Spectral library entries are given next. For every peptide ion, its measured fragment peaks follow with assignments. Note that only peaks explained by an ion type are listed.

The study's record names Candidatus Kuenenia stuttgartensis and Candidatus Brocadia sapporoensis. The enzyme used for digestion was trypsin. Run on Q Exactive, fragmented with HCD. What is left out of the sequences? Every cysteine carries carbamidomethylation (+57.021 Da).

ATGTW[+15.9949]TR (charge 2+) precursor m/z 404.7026
#1 (74.061,55) imm. T
#2 (145.098,100) a2
#3 (155.082,18) b2-H2O
#4 (173.093,48) b2
#5 (175.120,38) y1
#6 (276.167,41) y2
#7 (281.144,13) y4-H2O 2+
#8 (309.654,19) y5-H2O 2+
#9 (360.179,15) y6-H2O 2+
#10 (478.242,27) y3
#11 (579.290,43) y4
#12 (618.301,16) y5-H2O
#13 (636.312,68) y5
Estimated probability: 90%